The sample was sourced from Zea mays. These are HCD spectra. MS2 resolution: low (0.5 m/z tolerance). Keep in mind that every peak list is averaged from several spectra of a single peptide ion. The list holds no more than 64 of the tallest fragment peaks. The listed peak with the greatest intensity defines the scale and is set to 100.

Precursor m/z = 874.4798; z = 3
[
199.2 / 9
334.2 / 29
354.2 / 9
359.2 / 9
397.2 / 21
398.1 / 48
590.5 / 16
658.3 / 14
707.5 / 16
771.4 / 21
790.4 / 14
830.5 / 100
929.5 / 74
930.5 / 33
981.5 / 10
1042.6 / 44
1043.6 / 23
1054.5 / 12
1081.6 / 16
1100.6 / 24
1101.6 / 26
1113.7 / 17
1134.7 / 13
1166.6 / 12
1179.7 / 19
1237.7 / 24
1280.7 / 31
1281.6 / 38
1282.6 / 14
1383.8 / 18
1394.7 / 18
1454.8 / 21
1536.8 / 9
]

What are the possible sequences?
M(+15.99)HLLM(+15.99)LPWLAFGHIVPFVQLAR
Est. probability: 0.99

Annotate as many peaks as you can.
359.2 = y3, 398.1 = b3, 590.5 = y10^2+, 658.3 = b5, 771.4 = b6, 790.4 = b13^2+, 830.5 = y7, 929.5 = y8, 930.5 = y8 13C, 1042.6 = y9, 1043.6 = y9 13C, 1054.5 = b8, 1179.7 = y10, 1237.7 = y21^2+, 1383.8 = y12, 1454.8 = y13

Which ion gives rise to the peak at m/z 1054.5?
The peak at m/z 1054.5 is b8: the first 8 residues (MHLLMLPW), charge 1+.

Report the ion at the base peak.
At m/z 830.5: y7, corresponding to the last 7 residues (PFVQLAR), charge 1+.

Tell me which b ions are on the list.
b3, b5, b6, b8 and b13.